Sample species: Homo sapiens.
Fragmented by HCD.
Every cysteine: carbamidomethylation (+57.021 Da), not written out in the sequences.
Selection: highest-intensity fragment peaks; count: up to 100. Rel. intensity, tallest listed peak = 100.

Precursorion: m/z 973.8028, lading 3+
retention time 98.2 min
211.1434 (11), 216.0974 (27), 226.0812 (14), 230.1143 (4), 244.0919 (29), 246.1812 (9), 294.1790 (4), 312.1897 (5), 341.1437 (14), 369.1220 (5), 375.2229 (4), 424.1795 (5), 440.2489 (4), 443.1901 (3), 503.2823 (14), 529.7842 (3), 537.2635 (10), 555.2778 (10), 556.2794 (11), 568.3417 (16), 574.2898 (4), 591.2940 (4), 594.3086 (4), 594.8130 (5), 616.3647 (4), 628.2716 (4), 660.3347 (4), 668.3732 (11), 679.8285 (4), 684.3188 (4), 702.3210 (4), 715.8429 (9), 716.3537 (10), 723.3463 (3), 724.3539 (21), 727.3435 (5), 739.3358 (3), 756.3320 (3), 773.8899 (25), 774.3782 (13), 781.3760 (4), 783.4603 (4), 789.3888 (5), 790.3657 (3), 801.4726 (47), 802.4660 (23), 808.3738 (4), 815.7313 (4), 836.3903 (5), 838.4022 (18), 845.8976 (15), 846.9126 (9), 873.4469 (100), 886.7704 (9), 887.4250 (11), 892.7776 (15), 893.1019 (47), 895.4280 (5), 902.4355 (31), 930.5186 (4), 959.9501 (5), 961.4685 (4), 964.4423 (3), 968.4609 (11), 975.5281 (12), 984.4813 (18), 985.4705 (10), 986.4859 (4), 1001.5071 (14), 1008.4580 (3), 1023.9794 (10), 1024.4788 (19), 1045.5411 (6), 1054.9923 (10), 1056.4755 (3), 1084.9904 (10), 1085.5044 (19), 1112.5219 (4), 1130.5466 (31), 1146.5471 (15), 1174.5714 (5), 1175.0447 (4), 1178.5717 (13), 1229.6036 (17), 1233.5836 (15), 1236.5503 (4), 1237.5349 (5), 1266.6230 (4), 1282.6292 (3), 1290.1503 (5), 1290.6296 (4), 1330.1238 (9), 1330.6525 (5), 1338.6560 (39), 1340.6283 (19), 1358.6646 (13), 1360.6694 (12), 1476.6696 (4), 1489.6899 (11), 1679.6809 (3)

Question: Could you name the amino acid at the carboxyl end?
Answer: K = lysine.

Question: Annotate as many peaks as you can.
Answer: internal PL = 211.1434, a2 = 216.0974, b2-H2O = 226.0812, internal TQ = 230.1143, b2 = 244.0919, y2 = 246.1812, internal PLT-H2O = 294.1790, internal PLT = 312.1897, b3 = 341.1437, y3 = 375.2229, internal PLTQ = 440.2489, y4 = 503.2823, b5-H2O = 537.2635, b5 = 555.2778, internal PLTQK = 568.3417, y5 = 616.3647, internal PCIQE = 628.2716, y11²⁺ = 679.8285, b12²⁺ = 715.8429, internal PCIQEV = 727.3435, b13²⁺ = 781.3760, b14²⁺ = 845.8976, y7 = 873.4469, y22³⁺ = 892.7776, b15²⁺ = 895.4280, b16²⁺ = 959.9501, y8-NH3 = 984.4813, y8 = 1001.5071, b17²⁺ = 1023.9794, b17²⁺+i = 1024.4788, b9 = 1045.5411, y17²⁺ = 1054.9923, y9-H2O = 1112.5219, y9 = 1130.5466, y10 = 1229.6036, y20²⁺ = 1233.5836, y21²⁺ = 1290.1503, y22-NH3²⁺ = 1330.1238, y22²⁺ = 1338.6560, y11-H2O = 1340.6283, y11 = 1358.6646, y12 = 1489.6899

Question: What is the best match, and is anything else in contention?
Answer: NEPLTQKPHQQEMEVEQPCIQEVK 0.99